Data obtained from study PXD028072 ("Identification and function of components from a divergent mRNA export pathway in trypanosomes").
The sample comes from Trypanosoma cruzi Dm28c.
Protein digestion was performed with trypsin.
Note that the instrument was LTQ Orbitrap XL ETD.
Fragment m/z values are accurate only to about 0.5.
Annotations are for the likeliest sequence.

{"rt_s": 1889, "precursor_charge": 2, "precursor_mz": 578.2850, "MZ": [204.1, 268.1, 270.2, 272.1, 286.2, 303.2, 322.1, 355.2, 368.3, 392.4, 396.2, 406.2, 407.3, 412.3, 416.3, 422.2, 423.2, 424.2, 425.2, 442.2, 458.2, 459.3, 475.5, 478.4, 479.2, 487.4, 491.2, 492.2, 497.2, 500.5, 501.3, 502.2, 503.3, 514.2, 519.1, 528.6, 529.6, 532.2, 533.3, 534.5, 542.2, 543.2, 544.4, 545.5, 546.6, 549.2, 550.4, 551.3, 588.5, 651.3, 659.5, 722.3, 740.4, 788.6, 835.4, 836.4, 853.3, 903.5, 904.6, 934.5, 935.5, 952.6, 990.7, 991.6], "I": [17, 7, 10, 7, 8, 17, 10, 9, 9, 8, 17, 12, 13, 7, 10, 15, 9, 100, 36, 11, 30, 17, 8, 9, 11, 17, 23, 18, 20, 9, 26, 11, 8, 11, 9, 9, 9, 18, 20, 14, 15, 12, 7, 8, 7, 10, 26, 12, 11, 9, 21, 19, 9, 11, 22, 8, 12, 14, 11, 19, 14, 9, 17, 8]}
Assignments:
204.1	y2
303.2	y3
416.3	y4
487.4	y5
588.5	y6
659.5	y7
788.6	y8
903.5	y9
990.7	y10
368.3	b3
497.2	b4
740.4	b7
853.3	b8
952.6	b9
286.2	y3-NH3
479.2	b4-H2O
651.3	b6-H2O
722.3	b7-H2O
835.4	b8-H2O
934.5	b9-H2O
904.6	y9 isotope
935.5	b9-H2O isotope
Candidate: [+27.9949]-HSDEATALVGK, 85%
Formula: C48H78N14O19
Calculated monoisotopic mass: 1154.5568 Da
Precursor error: -1.1 ppm
Matched intensity: 32%
Protein: Aminopeptidase (TCDM_05225, V5BNS5)
Protein's organism: Trypanosoma cruzi
Measured neutral mass: 1154.555 Da
Residues the ladder does not order: G10-K11